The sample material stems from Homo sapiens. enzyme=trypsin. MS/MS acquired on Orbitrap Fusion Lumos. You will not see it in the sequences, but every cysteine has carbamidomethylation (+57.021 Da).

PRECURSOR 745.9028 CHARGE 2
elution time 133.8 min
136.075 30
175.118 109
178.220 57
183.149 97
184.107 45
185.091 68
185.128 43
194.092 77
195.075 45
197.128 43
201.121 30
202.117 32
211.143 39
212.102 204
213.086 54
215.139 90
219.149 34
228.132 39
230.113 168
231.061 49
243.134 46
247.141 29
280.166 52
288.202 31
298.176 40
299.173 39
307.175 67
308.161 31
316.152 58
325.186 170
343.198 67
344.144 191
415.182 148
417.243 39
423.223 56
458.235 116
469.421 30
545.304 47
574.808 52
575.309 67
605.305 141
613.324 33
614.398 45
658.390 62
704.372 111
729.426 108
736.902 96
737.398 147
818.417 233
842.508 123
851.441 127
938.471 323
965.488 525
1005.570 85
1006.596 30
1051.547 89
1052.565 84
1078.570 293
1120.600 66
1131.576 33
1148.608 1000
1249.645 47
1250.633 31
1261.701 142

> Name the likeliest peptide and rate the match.
QTLPLSFVFGPER (99%)

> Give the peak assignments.
* 175.118 = y1
* 183.149 = internal-LP-CO
* 197.128 = internal-TL-H2O
* 202.117 = a2
* 211.143 = internal-LP
* 212.102 = b2-H2O
* 213.086 = b2-NH3
* 215.139 = internal-TL
* 230.113 = b2
* 280.166 = internal-PLS-H2O
* 298.176 = internal-PLS
* 325.186 = b3-H2O
* 343.198 = b3
* 423.223 = b4-NH3
* 458.235 = y4
* 574.808 = y10^2+
* 575.309 = y10^2+ iso1
* 605.305 = y5
* 704.372 = y6
* 736.902 = prec-H2O^2+
* 737.398 = prec-NH3^2+
* 851.441 = y7
* 938.471 = y8
* 1051.547 = y9
* 1131.576 = y10-NH3
* 1148.608 = y10
* 1261.701 = y11
Probable second peptide in the scan: ELEDYIDNLLVR [z=2] - b2 243.134, y5 614.398, y6 729.426, y7 842.508, y8 1005.570, y9 1120.600, y10 1249.645